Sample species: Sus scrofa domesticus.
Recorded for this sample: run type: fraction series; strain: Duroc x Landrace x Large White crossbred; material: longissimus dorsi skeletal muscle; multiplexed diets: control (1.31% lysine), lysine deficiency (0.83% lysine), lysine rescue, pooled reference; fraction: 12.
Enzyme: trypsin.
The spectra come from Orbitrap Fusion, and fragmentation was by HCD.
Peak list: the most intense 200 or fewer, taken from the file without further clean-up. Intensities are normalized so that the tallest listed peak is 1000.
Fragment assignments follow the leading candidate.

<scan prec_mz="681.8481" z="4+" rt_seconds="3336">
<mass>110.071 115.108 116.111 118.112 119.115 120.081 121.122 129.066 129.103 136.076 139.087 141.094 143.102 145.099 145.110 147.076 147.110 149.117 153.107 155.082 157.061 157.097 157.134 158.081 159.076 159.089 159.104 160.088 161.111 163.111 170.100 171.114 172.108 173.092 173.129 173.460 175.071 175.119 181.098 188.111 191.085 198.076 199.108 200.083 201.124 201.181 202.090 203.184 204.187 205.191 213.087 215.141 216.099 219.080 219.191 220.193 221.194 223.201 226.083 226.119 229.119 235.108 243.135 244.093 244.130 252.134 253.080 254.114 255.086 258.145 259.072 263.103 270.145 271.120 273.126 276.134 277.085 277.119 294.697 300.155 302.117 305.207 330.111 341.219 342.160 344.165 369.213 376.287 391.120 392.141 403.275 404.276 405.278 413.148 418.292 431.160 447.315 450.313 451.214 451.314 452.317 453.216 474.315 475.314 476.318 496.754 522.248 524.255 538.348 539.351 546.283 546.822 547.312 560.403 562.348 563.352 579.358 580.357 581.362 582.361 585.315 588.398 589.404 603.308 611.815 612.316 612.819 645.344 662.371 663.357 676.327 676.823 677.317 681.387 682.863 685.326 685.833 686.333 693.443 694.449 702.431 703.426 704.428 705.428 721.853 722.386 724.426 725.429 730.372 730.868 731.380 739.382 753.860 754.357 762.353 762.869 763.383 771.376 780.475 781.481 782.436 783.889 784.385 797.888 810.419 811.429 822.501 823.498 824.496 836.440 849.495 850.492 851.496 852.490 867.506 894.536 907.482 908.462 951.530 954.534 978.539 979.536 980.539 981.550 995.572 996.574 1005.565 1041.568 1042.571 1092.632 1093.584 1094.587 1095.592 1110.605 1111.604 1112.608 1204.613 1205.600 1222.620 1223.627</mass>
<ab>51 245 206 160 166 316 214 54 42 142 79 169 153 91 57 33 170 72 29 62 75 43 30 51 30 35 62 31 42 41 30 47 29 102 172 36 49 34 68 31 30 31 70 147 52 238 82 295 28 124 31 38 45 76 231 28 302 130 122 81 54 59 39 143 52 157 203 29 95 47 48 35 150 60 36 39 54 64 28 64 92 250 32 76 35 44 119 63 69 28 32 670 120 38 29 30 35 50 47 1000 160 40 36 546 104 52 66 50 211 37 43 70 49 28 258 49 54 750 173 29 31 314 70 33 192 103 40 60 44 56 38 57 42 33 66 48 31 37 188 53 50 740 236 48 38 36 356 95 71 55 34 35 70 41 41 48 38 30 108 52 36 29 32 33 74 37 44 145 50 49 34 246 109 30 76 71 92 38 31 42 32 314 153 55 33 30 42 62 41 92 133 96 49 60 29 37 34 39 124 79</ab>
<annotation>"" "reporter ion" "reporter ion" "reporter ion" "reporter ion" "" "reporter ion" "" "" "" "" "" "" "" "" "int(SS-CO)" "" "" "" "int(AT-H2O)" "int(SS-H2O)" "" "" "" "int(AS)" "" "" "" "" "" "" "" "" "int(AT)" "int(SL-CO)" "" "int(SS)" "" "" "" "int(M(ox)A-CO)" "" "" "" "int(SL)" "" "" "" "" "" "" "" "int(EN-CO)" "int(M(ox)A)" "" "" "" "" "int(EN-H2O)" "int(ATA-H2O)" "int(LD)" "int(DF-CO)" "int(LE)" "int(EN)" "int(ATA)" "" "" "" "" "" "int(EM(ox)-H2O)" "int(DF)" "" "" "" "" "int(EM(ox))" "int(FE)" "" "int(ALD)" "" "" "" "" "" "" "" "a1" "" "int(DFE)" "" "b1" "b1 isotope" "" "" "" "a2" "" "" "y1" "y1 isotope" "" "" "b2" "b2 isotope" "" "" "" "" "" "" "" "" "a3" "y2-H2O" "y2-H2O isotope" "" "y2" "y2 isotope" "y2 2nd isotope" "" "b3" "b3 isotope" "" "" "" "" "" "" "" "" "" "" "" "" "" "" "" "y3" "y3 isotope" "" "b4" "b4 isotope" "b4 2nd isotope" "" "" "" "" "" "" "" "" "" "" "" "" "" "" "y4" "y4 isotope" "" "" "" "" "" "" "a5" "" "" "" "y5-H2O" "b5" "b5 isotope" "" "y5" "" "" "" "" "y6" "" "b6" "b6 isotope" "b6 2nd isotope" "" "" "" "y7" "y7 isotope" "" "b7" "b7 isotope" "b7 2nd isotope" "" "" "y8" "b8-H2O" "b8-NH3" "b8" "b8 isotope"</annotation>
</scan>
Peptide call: (itraq8)-VALDFENEM(ox)ATAASSSSLEK(itraq8)
Confidence: 0.99
Other candidates: nothing close
Modifications: an iTRAQ 8-plex tag on the N-terminus, oxidation on M9 and an iTRAQ 8-plex tag on K20
Molecular formula: C102[13C]14H190N28[15N]2O42S
Explained intensity: 52%
Backbone bonds with an ion: 16 of 19
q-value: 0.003
Observed mass: 2723.363 Da